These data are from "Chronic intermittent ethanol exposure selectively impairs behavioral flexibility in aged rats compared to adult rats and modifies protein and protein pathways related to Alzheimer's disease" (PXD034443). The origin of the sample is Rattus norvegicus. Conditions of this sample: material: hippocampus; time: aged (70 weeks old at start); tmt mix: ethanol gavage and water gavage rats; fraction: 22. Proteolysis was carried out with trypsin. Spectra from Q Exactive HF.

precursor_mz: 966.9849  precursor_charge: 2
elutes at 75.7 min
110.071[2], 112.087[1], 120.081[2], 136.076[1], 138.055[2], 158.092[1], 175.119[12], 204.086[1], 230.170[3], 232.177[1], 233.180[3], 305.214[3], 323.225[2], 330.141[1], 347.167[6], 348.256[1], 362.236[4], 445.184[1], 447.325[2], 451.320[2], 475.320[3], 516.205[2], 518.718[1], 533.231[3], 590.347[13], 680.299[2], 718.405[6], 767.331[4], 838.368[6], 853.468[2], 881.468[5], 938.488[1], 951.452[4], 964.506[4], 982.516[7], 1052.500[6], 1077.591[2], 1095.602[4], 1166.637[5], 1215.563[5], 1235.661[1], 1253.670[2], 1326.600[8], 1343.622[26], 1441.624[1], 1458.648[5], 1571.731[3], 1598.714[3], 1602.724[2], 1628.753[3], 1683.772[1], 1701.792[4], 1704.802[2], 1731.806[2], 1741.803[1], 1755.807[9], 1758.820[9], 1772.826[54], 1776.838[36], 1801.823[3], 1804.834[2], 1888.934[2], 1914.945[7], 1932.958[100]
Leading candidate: [+304.2071]-GLDQYTLASFGEGDR
Assignment confidence: 99%
Competing matches: none
Modifications: a TMTpro tag on the N-terminus
Molecular formula: C78[13C]7H130N20[15N]2O29
Monoisotopic mass: 1931.9550 Da
Error: +0.1 ppm
Bonds covered: 12 of 14
Peak assignments:
112.087	imm R-17
120.081	imm F
136.076	imm Y
158.092	y1-17
175.119	y1
305.214	cleaved tag
330.141	y3-17
347.167	y3
362.236	b1
447.325	a2
475.320	b2
516.205	y5-17
533.231	y5
590.347	b3
680.299	y6
718.405	b4
767.331	y7
838.368	y8
853.468	a5
881.468	b5
951.452	y9
964.506	b6-18
982.516	b6
1052.500	y10
1077.591	b7-18
1095.602	b7
1166.637	b8
1215.563	y11
1235.661	b9-18
1253.670	b9
1326.600	y12-17
1343.622	y12
1441.624	y13-17
1458.648	y13
1571.731	y14
1932.958	p